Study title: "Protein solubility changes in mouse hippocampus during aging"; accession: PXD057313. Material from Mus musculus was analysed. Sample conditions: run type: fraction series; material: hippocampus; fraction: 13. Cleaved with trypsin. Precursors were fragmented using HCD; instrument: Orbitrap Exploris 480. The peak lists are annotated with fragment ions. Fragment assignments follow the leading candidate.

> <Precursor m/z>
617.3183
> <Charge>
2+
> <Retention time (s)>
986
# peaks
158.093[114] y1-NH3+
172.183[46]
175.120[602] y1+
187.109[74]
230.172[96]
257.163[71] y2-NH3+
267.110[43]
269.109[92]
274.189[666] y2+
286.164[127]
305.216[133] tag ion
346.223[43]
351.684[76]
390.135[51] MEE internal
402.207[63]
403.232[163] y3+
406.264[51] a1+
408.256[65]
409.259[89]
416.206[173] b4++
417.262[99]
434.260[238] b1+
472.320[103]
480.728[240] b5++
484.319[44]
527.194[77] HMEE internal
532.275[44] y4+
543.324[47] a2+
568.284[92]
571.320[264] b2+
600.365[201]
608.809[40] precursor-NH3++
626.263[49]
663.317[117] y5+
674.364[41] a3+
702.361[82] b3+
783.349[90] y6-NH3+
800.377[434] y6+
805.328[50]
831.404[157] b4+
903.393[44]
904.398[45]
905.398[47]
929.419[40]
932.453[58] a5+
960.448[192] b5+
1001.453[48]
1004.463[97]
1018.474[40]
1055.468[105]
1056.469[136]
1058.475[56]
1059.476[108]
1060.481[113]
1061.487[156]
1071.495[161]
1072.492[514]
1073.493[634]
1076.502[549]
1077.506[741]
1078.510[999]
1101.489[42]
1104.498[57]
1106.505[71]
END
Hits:
#1 [TMTpro]-EHMEEVR (very high)
Molecular formula: C45[13C]7H85N13[15N]2O17S
Backbone bonds with an ion: 6 of 6
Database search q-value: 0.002
Neutral mass: 1232.622 Da